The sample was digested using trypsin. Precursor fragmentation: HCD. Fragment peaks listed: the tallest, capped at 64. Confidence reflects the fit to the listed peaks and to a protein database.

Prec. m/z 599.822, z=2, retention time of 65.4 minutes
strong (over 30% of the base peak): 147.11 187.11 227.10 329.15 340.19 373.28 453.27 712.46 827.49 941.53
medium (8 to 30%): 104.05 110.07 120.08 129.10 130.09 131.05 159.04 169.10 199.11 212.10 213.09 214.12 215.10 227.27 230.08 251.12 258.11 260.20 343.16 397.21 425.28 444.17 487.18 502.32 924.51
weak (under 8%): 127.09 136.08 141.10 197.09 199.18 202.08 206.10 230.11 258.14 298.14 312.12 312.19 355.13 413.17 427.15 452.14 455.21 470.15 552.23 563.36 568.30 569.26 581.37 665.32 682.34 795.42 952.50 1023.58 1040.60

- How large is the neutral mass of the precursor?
  (m/z − 1.00728) × 2 = 1197.629 Da.

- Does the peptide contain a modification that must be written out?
  Yes, it carries carbamylation on the N-terminus.

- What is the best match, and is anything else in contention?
  [Carbamyl]-DVNDLPELLK (high, 85%)

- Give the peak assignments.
  129.10 [y1-H2O], 130.09 [y1-NH3], 131.05 [a1], 147.11 [y1], 159.04 [b1], 230.11 [a2], 258.11 [b2], 260.20 [y2], 329.15 [int. VND], 340.19 [int. LPE], 343.16 [int. NDL], 355.13 [b3-NH3], 373.28 [y3], 453.27 [int. LPEL], 455.21 [int. DLPE], 470.15 [b4-NH3], 487.18 [b4], 502.32 [y4], 581.37 [y5-H2O], 712.46 [y6], 827.49 [y7], 924.51 [y8-NH3], 941.53 [y8], 1023.58 [y9-NH3], 1040.60 [y9]